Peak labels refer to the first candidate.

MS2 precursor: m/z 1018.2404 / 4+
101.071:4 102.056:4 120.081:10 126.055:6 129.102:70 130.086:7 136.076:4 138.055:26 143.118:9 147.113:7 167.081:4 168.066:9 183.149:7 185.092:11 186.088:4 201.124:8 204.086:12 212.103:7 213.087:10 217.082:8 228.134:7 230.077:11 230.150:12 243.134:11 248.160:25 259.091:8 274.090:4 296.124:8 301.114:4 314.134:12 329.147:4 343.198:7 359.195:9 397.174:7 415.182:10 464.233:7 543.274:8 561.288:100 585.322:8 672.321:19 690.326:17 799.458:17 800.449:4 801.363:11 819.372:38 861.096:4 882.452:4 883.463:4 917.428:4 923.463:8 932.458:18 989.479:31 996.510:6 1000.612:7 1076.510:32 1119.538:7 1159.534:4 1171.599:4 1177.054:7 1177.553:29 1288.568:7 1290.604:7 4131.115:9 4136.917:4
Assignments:
* 561.288 = y5
* 129.102 = y1-H2O
* 819.372 = y7
* 1076.510 = y10
* 989.479 = y9
* 1177.553 = y11
* 248.160 = y2
* 672.321 = y6-H2O
* 932.458 = y8
* 690.326 = y6
* 799.458 = b7
* 314.134 = int EPS
* 230.150 = y2-H2O
* 801.363 = y7-H2O
* 230.077 = int DN
* 243.134 = int LE
* 185.092 = int PS
* 120.081 = imm(F)
* 415.182 = int PSET
* 359.195 = y3-H2O
* 296.124 = int EPS-H2O
* 585.322 = b5
* 217.082 = int SE
* 543.274 = y5-H2O
* 259.091 = int EE
* 923.463 = b16-NH3²⁺
* 343.198 = b3
* 1290.604 = b22²⁺
* 1119.538 = b19²⁺
* 1288.568 = y12-NH3
* 464.233 = y4
* 147.113 = y1
* 130.086 = y1-NH3
* 228.134 = int NL
* 996.510 = b17²⁺
* 301.114 = int DNA
* 101.071 = imm(Q)
* 102.056 = imm(E)
* 167.081 = int PS-H2O
* 882.452 = b15²⁺
* 1159.534 = y11-H2O
* 186.088 = int NA
Proposed peptides: {"KVDLETLKEDSEFTKVEMDNLDNAQTSGIEEPSETK": "99%"}
Mods: none; Molecular formula: C171H277N43O69S; Calculated mass: 4068.9209 Da; Mass error: +2.8 ppm; Protein's organism: Homo sapiens

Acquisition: The biological material was derived from Homo sapiens. Conditions of this sample: strain: primary human umbilical vein endothelial cells (HUVEC); material: cells; extract: nuclear protein fraction; treatment: untreated control; method: Q Exactive, data-dependent label-free. Proteins were digested with trypsin. Frag. method: HCD.